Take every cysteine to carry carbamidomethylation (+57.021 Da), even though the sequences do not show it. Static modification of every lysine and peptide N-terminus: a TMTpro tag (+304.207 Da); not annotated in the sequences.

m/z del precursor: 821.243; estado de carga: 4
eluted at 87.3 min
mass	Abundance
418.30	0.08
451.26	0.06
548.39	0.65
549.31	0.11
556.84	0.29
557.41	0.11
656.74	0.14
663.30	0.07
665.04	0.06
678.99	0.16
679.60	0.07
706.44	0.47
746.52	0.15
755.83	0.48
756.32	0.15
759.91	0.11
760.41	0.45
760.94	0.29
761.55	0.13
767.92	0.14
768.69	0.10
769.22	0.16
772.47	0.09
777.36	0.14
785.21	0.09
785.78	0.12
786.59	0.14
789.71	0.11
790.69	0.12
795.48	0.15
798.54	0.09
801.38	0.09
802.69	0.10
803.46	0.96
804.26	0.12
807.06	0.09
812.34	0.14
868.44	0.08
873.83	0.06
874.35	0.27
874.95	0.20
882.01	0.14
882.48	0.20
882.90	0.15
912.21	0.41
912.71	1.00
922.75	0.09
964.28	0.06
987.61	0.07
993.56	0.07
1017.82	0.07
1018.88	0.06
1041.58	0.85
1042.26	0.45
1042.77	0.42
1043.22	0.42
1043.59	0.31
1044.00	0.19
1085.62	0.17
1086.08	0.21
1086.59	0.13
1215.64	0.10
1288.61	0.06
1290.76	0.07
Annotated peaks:
b1 418.30
y1 451.26
y2 548.39
y2 isotope 549.31
b4^2 556.84
y3 663.30
b6^2 678.99
b7^2 760.41
y9^2 767.92
b9^2 874.95
y11^2 882.48
b16^3 912.21
y16^3 or b10^2 922.75
Hits:
* LVYKPFYPMPSAALKDPK (confident, 99%)
Theoretical neutral mass: 3280.9404 Da; Bond coverage: 8 of 17; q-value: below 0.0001; Observed mass: 3280.943 Da

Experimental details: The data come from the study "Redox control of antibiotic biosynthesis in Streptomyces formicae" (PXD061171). The sample was prepared from Streptomyces formicae. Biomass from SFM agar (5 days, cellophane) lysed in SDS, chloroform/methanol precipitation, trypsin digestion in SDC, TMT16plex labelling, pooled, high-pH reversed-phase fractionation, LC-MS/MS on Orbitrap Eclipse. Protease: trypsin. These are CID spectra acquired on Orbitrap Eclipse. Fragment masses are of low resolution, good to about 0.5 m/z.